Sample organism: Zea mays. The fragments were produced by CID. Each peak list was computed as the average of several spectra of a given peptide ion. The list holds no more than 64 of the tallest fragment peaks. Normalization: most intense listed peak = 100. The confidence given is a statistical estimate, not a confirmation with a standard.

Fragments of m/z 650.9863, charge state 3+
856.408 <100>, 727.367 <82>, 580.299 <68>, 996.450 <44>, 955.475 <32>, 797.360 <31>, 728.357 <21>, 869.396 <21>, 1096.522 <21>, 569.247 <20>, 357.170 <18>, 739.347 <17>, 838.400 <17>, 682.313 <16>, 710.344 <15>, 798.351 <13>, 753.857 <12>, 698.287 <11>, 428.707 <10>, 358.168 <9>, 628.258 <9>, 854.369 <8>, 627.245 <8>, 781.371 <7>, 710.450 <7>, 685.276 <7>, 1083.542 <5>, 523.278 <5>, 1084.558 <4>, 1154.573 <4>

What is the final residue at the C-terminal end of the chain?
K (lysine).

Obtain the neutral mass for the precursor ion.
Subtract 1.00728 from the m/z and multiply the result by 3: 1949.937 Da.

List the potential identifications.
* AGIDPDLDAQVEFGTFQK (confidence 0.99)

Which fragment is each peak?
357.17: b4+
358.17: b4+ iso1
428.71: y7++
523.28: y4+
569.25: b6+
580.30: y5+
710.34: y6-NH3+
727.37: y6+
797.36: b8+
798.35: b8+ iso1
838.40: y7-H2O+
856.41: y7+
955.48: y8+
996.45: b10+
1083.54: y9+
1084.56: y9+ iso1
1154.57: y10+

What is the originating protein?
Photosystem II CP47 reaction center protein (psbB, P05641), residues 480 to 497.

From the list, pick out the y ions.
y4, y5, y6, y7, y8, y9 and y10.

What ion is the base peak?
m/z 856.408 is due to y7+, that is, the last 7 residues (EFGTFQK), charge 1+.